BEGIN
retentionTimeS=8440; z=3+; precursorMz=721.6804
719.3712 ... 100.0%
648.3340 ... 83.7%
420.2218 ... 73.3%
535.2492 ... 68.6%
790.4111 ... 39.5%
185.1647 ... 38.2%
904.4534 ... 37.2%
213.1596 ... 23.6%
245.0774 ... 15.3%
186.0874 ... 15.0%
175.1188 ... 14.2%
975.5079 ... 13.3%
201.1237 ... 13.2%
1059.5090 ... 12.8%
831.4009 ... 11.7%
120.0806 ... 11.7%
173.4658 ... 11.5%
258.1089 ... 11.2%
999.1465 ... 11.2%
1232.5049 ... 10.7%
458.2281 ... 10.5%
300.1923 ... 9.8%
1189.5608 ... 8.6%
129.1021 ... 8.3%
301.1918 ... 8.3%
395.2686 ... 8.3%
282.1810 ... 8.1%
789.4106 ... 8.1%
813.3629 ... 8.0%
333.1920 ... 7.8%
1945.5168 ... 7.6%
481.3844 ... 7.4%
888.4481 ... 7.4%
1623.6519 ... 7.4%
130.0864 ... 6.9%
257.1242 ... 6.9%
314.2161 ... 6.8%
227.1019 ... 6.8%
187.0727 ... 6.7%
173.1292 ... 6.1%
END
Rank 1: VISLQEC(cm)LDEANAALDSASR (prob. 99%)
Modified residues: carboxymethylation on C7
Theoretical neutral mass: 2162.0161 Da
Matched intensity: 80%
Cleavages seen: 12 of 19
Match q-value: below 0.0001
Labelled peaks: 719.3712 is y7, 648.3340 is y6, 420.2218 is y4, 535.2492 is y5, 790.4111 is y8, 185.1647 is a2, 904.4534 is y9, 213.1596 is b2, 245.0774 is internal-DE, 186.0874 is internal-AN, 175.1188 is y1, 201.1237 is internal-IS, 1059.5090 is b9, 831.4009 is b7, 258.1089 is internal-QE, 458.2281 is internal-SLQE, 300.1923 is b3, 395.2686 is b4-H2O, 282.1810 is b3-H2O, 333.1920 is y3, 257.1242 is internal-ANA, 173.1292 is internal-IS-CO

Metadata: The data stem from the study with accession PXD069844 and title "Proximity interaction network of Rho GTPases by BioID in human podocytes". Sample origin: Homo sapiens. Conditions of this sample: material: immortalized podocytes, streptavidin pulldown. The digesting enzyme was trypsin. Spectrometer: Orbitrap Fusion.